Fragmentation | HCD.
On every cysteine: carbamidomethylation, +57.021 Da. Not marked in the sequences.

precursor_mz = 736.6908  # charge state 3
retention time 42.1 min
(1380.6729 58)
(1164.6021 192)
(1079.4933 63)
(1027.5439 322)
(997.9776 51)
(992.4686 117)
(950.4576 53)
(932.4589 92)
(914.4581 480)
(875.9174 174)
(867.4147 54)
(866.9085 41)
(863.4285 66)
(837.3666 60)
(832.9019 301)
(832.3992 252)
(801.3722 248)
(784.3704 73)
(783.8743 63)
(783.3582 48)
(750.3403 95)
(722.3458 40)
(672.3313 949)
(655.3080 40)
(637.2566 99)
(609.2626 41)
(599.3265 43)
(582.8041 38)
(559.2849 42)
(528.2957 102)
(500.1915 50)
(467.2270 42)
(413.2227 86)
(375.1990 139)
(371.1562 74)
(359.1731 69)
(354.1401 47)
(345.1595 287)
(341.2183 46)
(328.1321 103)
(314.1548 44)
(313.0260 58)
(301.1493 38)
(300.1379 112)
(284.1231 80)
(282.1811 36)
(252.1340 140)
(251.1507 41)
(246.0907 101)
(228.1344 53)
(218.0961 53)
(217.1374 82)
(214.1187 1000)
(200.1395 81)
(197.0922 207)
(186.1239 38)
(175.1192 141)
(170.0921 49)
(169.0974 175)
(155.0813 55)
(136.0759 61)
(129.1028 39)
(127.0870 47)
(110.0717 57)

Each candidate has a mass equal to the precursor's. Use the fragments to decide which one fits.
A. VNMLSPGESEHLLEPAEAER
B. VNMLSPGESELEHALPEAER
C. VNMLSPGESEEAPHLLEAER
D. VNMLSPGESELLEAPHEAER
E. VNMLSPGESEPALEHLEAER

A = VNMLSPGESEHLLEPAEAER.

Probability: 0.99
Peak labels: {"immonium H": 110.07, "internal PG-CO": 127.09, "internal PG": 155.08, "internal PA": 169.10, "y1+": 175.12, "a2+": 186.12, "b2-NH3+": 197.09, "b2+": 214.12, "internal NM-CO": 218.10, "internal NM": 246.09, "internal HL": 251.15, "internal PGE": 284.12, "b3-NH3+": 328.13, "b3+": 345.16, "internal SEH": 354.14, "internal NML": 359.17, "internal SPGE": 371.16, "y3+": 375.20, "internal SEHL": 467.23, "y10++": 582.80, "internal PGESEH": 637.26, "y6-NH3+": 655.31, "y6+": 672.33, "y7-H2O+": 783.36, "y14++": 783.87, "y14++ 13C": 784.37, "y7+": 801.37, "y15++": 832.40, "y15++ 13C": 832.90, "y16-H2O++": 866.91, "y16-H2O++ 13C": 867.41, "y16++": 875.92, "y8+": 914.46, "y17++": 932.46, "y18++": 997.98, "y9+": 1027.54, "y10+": 1164.60, "y12+": 1380.67}